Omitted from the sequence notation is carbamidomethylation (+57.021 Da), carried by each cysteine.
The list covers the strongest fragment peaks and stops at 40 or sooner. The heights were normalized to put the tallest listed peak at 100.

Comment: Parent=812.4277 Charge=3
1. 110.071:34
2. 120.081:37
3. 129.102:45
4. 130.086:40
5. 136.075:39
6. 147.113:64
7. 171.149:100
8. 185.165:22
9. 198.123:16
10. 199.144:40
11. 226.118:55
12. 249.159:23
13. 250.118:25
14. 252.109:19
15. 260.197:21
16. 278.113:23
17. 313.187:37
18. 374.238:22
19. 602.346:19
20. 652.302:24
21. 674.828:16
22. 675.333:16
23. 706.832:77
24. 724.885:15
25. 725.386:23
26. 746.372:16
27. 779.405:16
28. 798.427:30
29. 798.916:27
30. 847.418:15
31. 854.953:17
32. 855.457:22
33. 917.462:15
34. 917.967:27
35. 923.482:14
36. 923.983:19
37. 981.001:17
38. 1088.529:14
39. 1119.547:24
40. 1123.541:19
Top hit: VVNYNHLFPTRYTLDVENIK 0.99
Modifications: none; Protein: Ribosomal 60S subunit protein L27A (DASC09_023840, A0AAV5QKB6); Precursor neutral mass: 2434.261 Da; Stretches of unproven order: Y4-N5, P9-D15, V16-E17
Interpreted peaks: immonium H at 110.071, immonium F at 120.081, y1-H2O at 129.102, y1-NH3 at 130.086, immonium Y at 136.075, y1 at 147.113, a2 at 171.149, b2 at 199.144, internal-NY-CO at 250.118, internal-NH at 252.109, y2 at 260.197, internal-NY at 278.113, b3 at 313.187, y3 at 374.238, y5 at 602.346, y12^2 at 724.885, y12^2+i at 725.386, y19^3 at 779.405, y13^2 at 798.427, y14^2 at 854.953, y14^2+i at 855.457, b15^2 at 917.462, b15^2+i at 917.967, y15^2 at 923.482, y15^2+i at 923.983, b18^2 at 1088.529

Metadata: This sample is of Saccharomycopsis capsularis origin. The sample: strain: NRRL Y-17639; genotype: tRNA-Leu(CAG) deletion; material: cells; treatment: sporulation condition; medium: YM agar; time: 24 days at 25 °C. Protease used: trypsin. Recorded with HCD fragmentation (instrument: Q Exactive).